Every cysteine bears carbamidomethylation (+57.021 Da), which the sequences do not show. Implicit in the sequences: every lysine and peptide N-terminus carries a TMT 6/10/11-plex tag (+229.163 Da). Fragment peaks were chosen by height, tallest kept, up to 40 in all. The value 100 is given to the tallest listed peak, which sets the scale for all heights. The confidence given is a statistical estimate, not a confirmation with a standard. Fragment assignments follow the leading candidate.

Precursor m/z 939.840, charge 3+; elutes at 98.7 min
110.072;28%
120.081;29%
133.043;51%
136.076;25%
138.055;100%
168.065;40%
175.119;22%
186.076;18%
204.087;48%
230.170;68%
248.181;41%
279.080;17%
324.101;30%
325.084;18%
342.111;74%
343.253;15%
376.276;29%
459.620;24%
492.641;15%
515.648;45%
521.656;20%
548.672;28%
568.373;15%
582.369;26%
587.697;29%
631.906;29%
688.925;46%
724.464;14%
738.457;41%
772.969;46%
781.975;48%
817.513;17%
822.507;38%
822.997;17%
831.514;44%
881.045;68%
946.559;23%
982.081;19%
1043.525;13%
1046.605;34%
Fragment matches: 342.111 -> y(2) +CY, 343.253 -> b(1) +L, 582.369 -> b(7)++, 631.906 -> b(8)++ +V, 688.925 -> b(9)++ +N, 738.457 -> b(10)++ +V, 781.975 -> b(11)++ +S, 831.514 -> b(12)++ +V, 881.045 -> b(13)++ +V, 946.559 -> b(14)++ +M, 982.081 -> b(15)++ +A, 1046.605 -> b(16)++ +E, 324.101 -> y(2)-H2O, 772.969 -> b(11)-H2O++, 822.507 -> b(12)-H2O++, 822.997 -> b(12)-NH3++, 110.072 -> H immonium, 133.043 -> C(cam) immonium, 136.076 -> Y immonium, 230.170 -> intact tag
First choice: LAGKPTHVNVSVVMAEVDGICY
Reliability: confident
Formula: C119[13C]8H207N29[15N]2O36S2
Order not shown by the fragments: A2-H7, V17-I20, C21-Y22

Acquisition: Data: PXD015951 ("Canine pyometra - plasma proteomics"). The sample analysed here came from Canis lupus familiaris. Experimental condition: material: blood plasma. The protease here was trypsin. Data were collected on Q Exactive Plus.